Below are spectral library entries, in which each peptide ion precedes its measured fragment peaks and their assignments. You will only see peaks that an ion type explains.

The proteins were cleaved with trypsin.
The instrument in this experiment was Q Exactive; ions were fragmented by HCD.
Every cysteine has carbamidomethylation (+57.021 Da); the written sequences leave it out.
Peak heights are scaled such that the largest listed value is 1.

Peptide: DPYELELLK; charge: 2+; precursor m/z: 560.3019
[84.045, 0.048] imm(E-H2O)
[84.081, 0.172] imm(K-NH3)
[86.097, 1.000] imm(L/I)
[88.040, 0.039] a1+
[102.055, 0.067] imm(E)
[129.102, 0.236] y1-H2O+
[130.086, 0.121] y1-NH3+
[136.076, 0.462] imm(Y)
[147.113, 0.202] y1+
[185.092, 0.309] a2+
[199.181, 0.057] internal LL-CO
[213.087, 0.142] b2+
[215.139, 0.042] internal EL-CO
[227.175, 0.027] internal LL
[233.128, 0.059] internal PY-CO
[243.134, 0.075] internal EL
[260.197, 0.072] y2+
[261.123, 0.040] internal PY
[265.118, 0.036] internal YE-CO
[293.113, 0.045] internal YE
[356.218, 0.050] internal LEL
[372.177, 0.033] internal ELE
[373.281, 0.054] y3+
[376.150, 0.035] b3+
[390.166, 0.028] internal PYE
[485.260, 0.023] internal ELEL
[502.324, 0.032] y4+
[502.787, 0.069] y8++
[615.407, 0.102] y5+
[726.440, 0.029] y6-H2O+
[744.450, 0.131] y6+
[907.514, 0.133] y7+
Match probability: 99%

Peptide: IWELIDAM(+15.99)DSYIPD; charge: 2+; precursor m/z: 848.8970
[136.076, 0.132] imm(Y)
[159.092, 0.032] imm(W)
[183.149, 0.016] internal IP-CO
[211.144, 0.011] internal IP
[213.087, 0.041] y2-H2O+
[227.175, 0.010] internal LI
[231.097, 1.000] y2+
[243.134, 0.014] internal EL
[263.069, 0.018] internal M(+15.99)D
[272.175, 0.023] a2+
[300.155, 0.016] internal IDA
[300.171, 0.057] b2+
[316.129, 0.026] internal WE
[334.107, 0.029] internal DAM(+15.99)
[344.181, 0.018] y3+
[429.214, 0.082] b3+
[447.192, 0.011] internal IDAM(+15.99)
[449.134, 0.024] internal DAM(+15.99)D
[514.302, 0.011] a4+
[542.298, 0.059] b4+
[655.381, 0.023] b5+
[770.408, 0.012] b6+
[841.443, 0.013] b7+
[988.480, 0.011] b8+
Match probability: 99%

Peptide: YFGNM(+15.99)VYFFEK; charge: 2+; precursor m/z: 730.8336
[102.055, 0.016] imm(E)
[120.081, 0.604] imm(F)
[129.102, 0.090] y1-H2O+
[130.086, 0.077] y1-NH3+
[136.076, 1.000] imm(Y)
[147.113, 0.136] y1+
[172.072, 0.026] internal GN
[205.097, 0.027] internal FG
[219.116, 0.017] internal M(+15.99)V-CO
[247.111, 0.013] internal M(+15.99)V
[249.123, 0.014] internal FE-CO
[258.145, 0.085] y2-H2O+
[262.085, 0.027] internal NM(+15.99)
[263.139, 0.019] internal VY
[267.149, 0.018] internal FF-CO
[276.155, 0.101] y2+
[277.118, 0.018] internal FE
[283.144, 0.620] a2+
[295.144, 0.023] internal FF
[311.139, 0.114] b2+
[319.107, 0.063] internal GNM(+15.99)
[319.139, 0.030] internal FGN
[361.154, 0.016] internal NM(+15.99)V
[368.160, 0.022] b3+
[410.177, 0.016] internal M(+15.99)VY
[410.207, 0.014] internal VYF
[418.175, 0.021] internal GNM(+15.99)V
[423.224, 0.145] y3+
[466.176, 0.022] internal FGNM(+15.99)
[570.292, 0.140] y4+
[664.308, 0.018] b6-CH4SO+
[711.279, 0.018] b6-NH3+
[728.307, 0.018] b6+
[733.356, 0.161] y5+
[832.423, 0.075] y6+
[915.460, 0.028] y7-CH4SO+
[979.460, 0.031] y7+
[1029.506, 0.018] y8-CH4SO+
[1086.526, 0.164] y9-CH4SO+
[1093.503, 0.018] y8+
[1133.501, 0.014] y9-NH3+
[1150.525, 0.122] y9+
[1233.595, 0.020] y10-CH4SO+
[1297.591, 0.014] y10+
Match probability: 99%

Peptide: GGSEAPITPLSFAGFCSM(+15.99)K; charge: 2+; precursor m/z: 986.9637
[169.097, 0.058] internal AP
[183.149, 0.476] internal PI-CO
[184.072, 0.115] b3-H2O+
[199.071, 0.145] internal SE-H2O
[201.087, 0.050] internal EA
[202.082, 0.117] b3+
[211.144, 0.449] internal PI
[215.139, 0.102] internal IT
[217.082, 0.108] internal SE
[270.108, 0.155] internal SEA-H2O
[288.119, 0.152] internal SEA
[294.148, 0.050] y2+
[294.181, 0.174] internal PIT-H2O
[312.192, 0.648] internal PIT
[313.114, 0.242] b4-H2O+
[331.125, 0.106] b4+
[374.168, 0.109] a5+
[381.179, 0.087] y3+
[383.228, 0.067] internal APIT
[384.151, 0.494] b5-H2O+
[402.162, 0.184] b5+
[477.213, 0.096] y4-CH4SO+
[499.215, 0.093] b6+
[516.282, 0.049] internal PLSFA
[541.211, 0.133] y4+
[584.303, 0.057] a7+
[594.289, 0.062] b7-H2O+
[612.299, 0.122] b7+
[630.791, 0.091] y11++
[681.306, 0.205] y6-CH4SO+
[685.348, 0.061] a8+
[688.279, 0.062] y5+
[695.336, 0.095] b8-H2O+
[713.346, 0.181] b8+
[745.300, 0.236] y6+
[752.339, 0.143] y7-CH4SO+
[777.380, 0.061] y14-H2O++
[786.384, 0.113] y14++
[816.336, 0.165] y7+
[899.408, 0.095] y8-CH4SO+
[963.404, 0.122] y8+
[1050.439, 0.223] y9+
[1196.577, 0.694] y11-CH4SO+
[1260.576, 1.000] y11+
[1297.625, 0.230] y12-CH4SO+
[1361.623, 0.379] y12+
[1410.708, 0.054] y13-CH4SO+
[1474.708, 0.064] y13+
[1507.761, 0.365] y14-CH4SO+
[1571.761, 0.496] y14+
Match probability: 99%

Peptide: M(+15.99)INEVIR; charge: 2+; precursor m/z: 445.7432
[72.081, 0.208] imm(V)
[86.097, 0.526] imm(L/I)
[87.056, 0.037] imm(N)
[158.092, 0.070] y1-NH3+
[175.119, 0.424] y1+
[197.129, 0.061] b2-CH4SO+
[200.139, 0.028] internal IN-CO
[228.135, 0.027] internal IN
[233.132, 1.000] a2+
[244.093, 0.068] internal NE
[261.127, 0.117] b2+
[271.176, 0.067] y2-NH3+
[288.203, 0.236] y2+
[311.172, 0.032] b3-CH4SO+
[343.162, 0.061] internal NEV
[375.170, 0.034] b3+
[387.271, 0.182] y3+
[413.743, 0.300] precursor-CH4SO++
[437.228, 0.071] precursor-NH3++
[498.303, 0.038] y4-H2O+
[516.314, 0.167] y4+
[612.344, 0.027] y5-H2O+
[613.331, 0.067] y5-NH3+
[630.357, 0.862] y5+
[743.442, 0.108] y6+
Match probability: 99%